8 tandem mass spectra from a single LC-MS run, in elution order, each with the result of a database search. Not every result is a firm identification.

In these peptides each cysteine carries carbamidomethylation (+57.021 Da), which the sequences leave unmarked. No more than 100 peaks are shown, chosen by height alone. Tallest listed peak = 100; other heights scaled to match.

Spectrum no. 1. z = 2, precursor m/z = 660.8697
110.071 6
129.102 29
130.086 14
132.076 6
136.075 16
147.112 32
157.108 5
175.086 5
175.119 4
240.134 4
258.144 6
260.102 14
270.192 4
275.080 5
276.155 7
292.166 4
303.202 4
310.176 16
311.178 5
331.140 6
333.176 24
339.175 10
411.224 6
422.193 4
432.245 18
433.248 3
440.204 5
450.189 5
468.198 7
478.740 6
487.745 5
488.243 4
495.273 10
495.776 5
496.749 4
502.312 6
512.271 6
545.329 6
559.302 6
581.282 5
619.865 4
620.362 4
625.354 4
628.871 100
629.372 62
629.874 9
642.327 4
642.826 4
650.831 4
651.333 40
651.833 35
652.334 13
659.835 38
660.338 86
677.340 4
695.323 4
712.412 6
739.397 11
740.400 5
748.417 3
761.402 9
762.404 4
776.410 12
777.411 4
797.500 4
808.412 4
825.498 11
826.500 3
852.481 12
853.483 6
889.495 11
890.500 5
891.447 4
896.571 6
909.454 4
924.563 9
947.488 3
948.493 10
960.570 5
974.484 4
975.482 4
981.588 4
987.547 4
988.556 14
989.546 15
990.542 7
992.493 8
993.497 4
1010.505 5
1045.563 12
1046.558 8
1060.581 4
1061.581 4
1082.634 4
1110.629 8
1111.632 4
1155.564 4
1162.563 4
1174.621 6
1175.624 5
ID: RIPYM(ox)VIVGEK (prob. 0.99)
Chemical formula: C60H101N15O16S | Explained intensity: 45% | From protein: Threonine--tRNA ligase (thrS, A0A0S3UHV0) | Organism: Prevotella intermedia
Peak assignments: 129.102 is y1-H2O, 130.086 is y1-NH3, 136.075 is immonium Y, 147.112 is y1, 258.144 is y2-H2O, 270.192 is b2, 276.155 is y2, 333.176 is y3, 339.175 is b5(2+), 432.245 is y4, 433.248 is y4 M+1, 545.329 is y5, 628.871 is precursor-CH4SO(2+), 629.372 is precursor-CH4SO(2+) M+1, 629.874 is precursor-CH4SO(2+) M+2, 677.340 is b5, 712.412 is b6-CH4SO, 748.417 is a6, 776.410 is b6, 777.411 is b6 M+1, 825.498 is b7-CH4SO, 826.500 is b7-CH4SO M+1, 889.495 is b7, 890.500 is y8-CH4SO, 924.563 is b8-CH4SO, 960.570 is a8, 981.588 is b9-CH4SO, 987.547 is y9-CH4SO, 988.556 is b8, 1110.629 is b10-CH4SO, 1111.632 is b10-CH4SO M+1, 1174.621 is b10, 1175.624 is b10 M+1

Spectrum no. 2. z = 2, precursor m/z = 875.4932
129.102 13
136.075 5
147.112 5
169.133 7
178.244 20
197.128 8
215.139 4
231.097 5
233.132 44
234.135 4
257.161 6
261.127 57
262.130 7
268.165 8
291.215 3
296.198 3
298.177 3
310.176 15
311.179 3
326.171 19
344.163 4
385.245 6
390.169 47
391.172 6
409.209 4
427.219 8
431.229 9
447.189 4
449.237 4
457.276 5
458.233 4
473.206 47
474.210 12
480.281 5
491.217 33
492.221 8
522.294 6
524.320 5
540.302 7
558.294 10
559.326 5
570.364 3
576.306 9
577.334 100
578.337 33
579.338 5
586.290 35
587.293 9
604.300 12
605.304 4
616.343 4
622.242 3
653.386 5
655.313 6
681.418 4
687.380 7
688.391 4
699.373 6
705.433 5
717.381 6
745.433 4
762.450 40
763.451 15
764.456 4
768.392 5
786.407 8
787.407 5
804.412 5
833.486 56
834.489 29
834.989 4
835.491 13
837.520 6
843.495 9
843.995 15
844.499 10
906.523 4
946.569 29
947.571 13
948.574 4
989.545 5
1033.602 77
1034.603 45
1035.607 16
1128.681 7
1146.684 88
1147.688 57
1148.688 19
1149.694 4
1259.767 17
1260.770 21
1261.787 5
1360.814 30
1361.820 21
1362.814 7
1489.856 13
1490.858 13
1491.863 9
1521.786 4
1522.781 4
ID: M(ox)LETILSIAGKPGLYK (prob. 0.99)
Chemical formula: C80H136N18O23S | Explained intensity: 89%
Peak assignments: 129.102 is y1-H2O, 136.075 is immonium Y, 147.112 is y1, 197.128 is b2-CH4SO, 215.139 is int TI, 231.097 is int ET, 233.132 is a2, 234.135 is a2 M+1, 257.161 is int AGK, 261.127 is b2, 262.130 is b2 M+1, 268.165 is int PGL, 310.176 is y2, 311.179 is y2 M+1, 326.171 is b3-CH4SO, 385.245 is int LSIA, 390.169 is b3, 391.172 is b3 M+1, 427.219 is b4-CH4SO, 431.229 is int PGLY, 473.206 is b4-H2O, 474.210 is b4-H2O M+1, 480.281 is y4, 491.217 is b4, 492.221 is b4 M+1, 540.302 is b5-CH4SO, 576.306 is a5, 577.334 is y5, 578.337 is y5 M+1, 579.338 is y5 M+2, 586.290 is b5-H2O, 587.293 is b5-H2O M+1, 604.300 is b5, 605.304 is b5 M+1, 653.386 is b6-CH4SO, 699.373 is b6-H2O, 705.433 is y6, 717.381 is b6, 745.433 is y14(2+), 762.450 is y7, 763.451 is y7 M+1, 764.456 is y7 M+2, 786.407 is b7-H2O, 787.407 is b7-H2O M+1, 804.412 is b7, 833.486 is y8, 834.489 is y8 M+1, 835.491 is y8 M+2, 843.495 is precursor-CH4SO(2+), 843.995 is precursor-CH4SO(2+) M+1, 844.499 is precursor-CH4SO(2+) M+2, 946.569 is y9, 947.571 is y9 M+1, 948.574 is y9 M+2, 1033.602 is y10, 1034.603 is y10 M+1, 1035.607 is y10 M+2, 1128.681 is y11-H2O, 1146.684 is y11, 1147.688 is y11 M+1, 1148.688 is y11 M+2, 1149.694 is y11 M+3, 1259.767 is y12, 1260.770 is y12 M+1, 1360.814 is y13, 1361.820 is y13 M+1, 1362.814 is y13 M+2, 1489.856 is y14, 1490.858 is y14 M+1, 1491.863 is y14 M+2

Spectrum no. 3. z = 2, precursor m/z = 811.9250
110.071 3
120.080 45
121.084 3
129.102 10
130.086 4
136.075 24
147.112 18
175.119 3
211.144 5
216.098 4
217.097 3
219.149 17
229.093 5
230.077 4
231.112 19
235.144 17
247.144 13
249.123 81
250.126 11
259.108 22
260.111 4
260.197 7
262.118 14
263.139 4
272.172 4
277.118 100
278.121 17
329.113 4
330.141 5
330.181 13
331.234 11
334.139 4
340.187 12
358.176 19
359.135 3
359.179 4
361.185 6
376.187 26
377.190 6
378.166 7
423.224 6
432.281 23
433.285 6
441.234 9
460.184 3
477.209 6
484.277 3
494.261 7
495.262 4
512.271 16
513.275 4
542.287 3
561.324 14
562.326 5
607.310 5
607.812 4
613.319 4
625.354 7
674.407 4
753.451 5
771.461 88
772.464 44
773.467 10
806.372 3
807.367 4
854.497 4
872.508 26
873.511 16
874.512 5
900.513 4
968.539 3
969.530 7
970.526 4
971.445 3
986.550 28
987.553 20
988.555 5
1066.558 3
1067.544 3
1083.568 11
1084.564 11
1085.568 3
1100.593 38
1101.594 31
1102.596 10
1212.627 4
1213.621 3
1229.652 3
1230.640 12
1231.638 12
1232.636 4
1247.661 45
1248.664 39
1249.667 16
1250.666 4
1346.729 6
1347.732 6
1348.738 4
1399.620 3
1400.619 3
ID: EFVFNNTPLETAIK (prob. 0.99)
Chemical formula: C75H115N17O23 | Explained intensity: 86%
Peak assignments: 120.080 is immonium F, 121.084 is immonium F M+1, 129.102 is y1-H2O, 130.086 is y1-NH3, 147.112 is y1, 211.144 is int PL, 216.098 is int NT, 219.149 is int FV-CO, 229.093 is int NN, 247.144 is int FV, 249.123 is a2, 250.126 is a2 M+1, 259.108 is b2-H2O, 260.111 is b2-H2O M+1, 260.197 is y2, 262.118 is int FN, 277.118 is b2, 278.121 is b2 M+1, 330.141 is int NNT, 331.234 is y3, 340.187 is int PLE, 358.176 is b3-H2O, 359.179 is b3-H2O M+1, 361.185 is int VFN, 376.187 is b3, 377.190 is b3 M+1, 432.281 is y4, 433.285 is y4 M+1, 441.234 is int TPLE, 477.209 is int FNNT, 512.271 is int PLETA, 513.275 is int PLETA M+1, 542.287 is y10-NH3(2+), 561.324 is y5, 562.326 is y5 M+1, 625.354 is int PLETAI, 674.407 is y6, 753.451 is y7-H2O, 771.461 is y7, 772.464 is y7 M+1, 773.467 is y7 M+2, 854.497 is y8-H2O, 872.508 is y8, 873.511 is y8 M+1, 874.512 is y8 M+2, 968.539 is y9-H2O, 969.530 is y9-NH3, 970.526 is y9-NH3 M+1, 986.550 is y9, 987.553 is y9 M+1, 988.555 is y9 M+2, 1083.568 is y10-NH3, 1084.564 is y10-NH3 M+1, 1085.568 is y10-NH3 M+2, 1100.593 is y10, 1101.594 is y10 M+1, 1102.596 is y10 M+2, 1229.652 is y11-H2O, 1230.640 is y11-NH3, 1231.638 is y11-NH3 M+1, 1232.636 is y11-NH3 M+2, 1247.661 is y11, 1248.664 is y11 M+1, 1249.667 is y11 M+2, 1250.666 is y11 M+3, 1346.729 is y12, 1347.732 is y12 M+1, 1348.738 is y12 M+2

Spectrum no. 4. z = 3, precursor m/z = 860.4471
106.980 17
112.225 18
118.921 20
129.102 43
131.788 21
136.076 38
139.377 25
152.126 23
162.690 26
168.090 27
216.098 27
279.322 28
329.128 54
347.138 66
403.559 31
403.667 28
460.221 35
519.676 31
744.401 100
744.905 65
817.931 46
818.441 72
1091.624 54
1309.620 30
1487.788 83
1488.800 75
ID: MSQLLDSAVFPGNQGGPLEHVIAAK (prob. 0.60)
Peak assignments: 129.102 is y1-H2O, 216.098 is int SQ, 329.128 is b3-H2O, 347.138 is b3, 460.221 is b4, 744.401 is y15(2+), 744.905 is y15(2+) M+1, 817.931 is y16(2+), 1091.624 is y11, 1487.788 is y15, 1488.800 is y15 M+1

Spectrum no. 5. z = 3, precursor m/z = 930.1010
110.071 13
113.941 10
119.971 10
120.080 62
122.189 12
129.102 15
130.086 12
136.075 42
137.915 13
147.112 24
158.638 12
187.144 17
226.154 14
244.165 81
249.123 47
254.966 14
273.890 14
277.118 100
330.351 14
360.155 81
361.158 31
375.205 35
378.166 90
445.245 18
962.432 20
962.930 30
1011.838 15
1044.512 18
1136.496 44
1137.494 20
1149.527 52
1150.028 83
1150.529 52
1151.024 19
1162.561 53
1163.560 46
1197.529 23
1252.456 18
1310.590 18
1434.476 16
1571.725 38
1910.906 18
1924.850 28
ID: FETLPGDNTLEGSQHPEWLFDMPK (prob. 0.90)
Chemical formula: C126H182N30O40S | Explained intensity: 68%
Peak assignments: 110.071 is immonium H, 120.080 is immonium F, 129.102 is y1-H2O, 130.086 is y1-NH3, 147.112 is y1, 226.154 is y2-H2O, 244.165 is y2, 249.123 is a2, 277.118 is b2, 360.155 is b3-H2O, 361.158 is b3-H2O M+1, 375.205 is y3, 378.166 is b3, 1149.527 is y20(2+), 1150.028 is b20(2+), 1150.529 is b20(2+) M+1, 1151.024 is b20(2+) M+2, 1162.561 is y9, 1163.560 is y9 M+1, 1571.725 is y13

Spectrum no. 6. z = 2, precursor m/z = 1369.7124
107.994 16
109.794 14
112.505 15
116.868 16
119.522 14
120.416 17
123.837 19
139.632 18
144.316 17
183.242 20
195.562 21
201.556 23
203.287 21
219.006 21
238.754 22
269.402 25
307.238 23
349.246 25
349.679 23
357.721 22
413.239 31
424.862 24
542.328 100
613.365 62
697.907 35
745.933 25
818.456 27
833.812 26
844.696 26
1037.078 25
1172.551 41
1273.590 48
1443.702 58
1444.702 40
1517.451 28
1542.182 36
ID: LVEALQSLDQVVAVTGDGTNDAPALNK (prob. 0.60)
Peak assignments: 413.239 is b4, 542.328 is y5, 613.365 is y6, 1172.551 is y12, 1273.590 is y13, 1443.702 is y15, 1444.702 is y15 M+1

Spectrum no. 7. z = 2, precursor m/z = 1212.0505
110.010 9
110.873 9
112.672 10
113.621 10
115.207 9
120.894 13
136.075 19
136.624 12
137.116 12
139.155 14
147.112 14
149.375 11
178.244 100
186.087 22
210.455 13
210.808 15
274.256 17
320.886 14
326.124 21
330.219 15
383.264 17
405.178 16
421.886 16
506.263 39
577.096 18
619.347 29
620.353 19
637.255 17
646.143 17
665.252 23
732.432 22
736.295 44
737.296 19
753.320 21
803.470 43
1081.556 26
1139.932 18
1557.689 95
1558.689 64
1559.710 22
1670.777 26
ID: ANYGEFAISCNDYDALIDLMK (prob. 0.90)
Chemical formula: C106H159N25O36S2 | Explained intensity: 56%
Peak assignments: 136.075 is immonium Y, 147.112 is y1, 186.087 is b2, 405.178 is int GEFA, 506.263 is y4, 619.347 is y5, 620.353 is y5 M+1, 665.252 is b6-NH3, 732.432 is y6, 736.295 is b7-NH3, 737.296 is b7-NH3 M+1, 753.320 is b7, 803.470 is y7, 1081.556 is y9, 1557.689 is y13, 1558.689 is y13 M+1, 1670.777 is y14

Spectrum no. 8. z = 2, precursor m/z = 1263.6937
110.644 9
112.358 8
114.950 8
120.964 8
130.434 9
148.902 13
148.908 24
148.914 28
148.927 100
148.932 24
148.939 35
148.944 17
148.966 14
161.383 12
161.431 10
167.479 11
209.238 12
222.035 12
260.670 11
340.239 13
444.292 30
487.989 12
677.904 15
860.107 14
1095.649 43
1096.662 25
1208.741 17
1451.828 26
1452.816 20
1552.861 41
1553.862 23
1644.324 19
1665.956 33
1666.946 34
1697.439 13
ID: EISIGDFVLTGGELPAAIIADAVVR (prob. 0.90)
Chemical formula: C114H188N28O36 | Explained intensity: 33% | From protein: tRNA (guanine-N(1)-)-methyltransferase (trmD, A0A2A6EBK4) | Organism: Prevotella intermedia
Peak assignments: 444.292 is y4, 1095.649 is y11, 1208.741 is y12, 1451.828 is y15, 1552.861 is y16, 1553.862 is y16 M+1, 1665.956 is y17, 1666.946 is y17 M+1

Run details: The sample was obtained from Prevotella intermedia ATCC 25611 = DSM 20706. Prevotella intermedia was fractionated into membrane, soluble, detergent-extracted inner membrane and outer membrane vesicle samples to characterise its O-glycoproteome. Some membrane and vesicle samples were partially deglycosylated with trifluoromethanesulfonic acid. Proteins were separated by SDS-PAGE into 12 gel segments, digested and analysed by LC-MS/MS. Sample conditions: strain: ATCC 25611. Proteins were digested with trypsin. Source instrument: Orbitrap Fusion Lumos.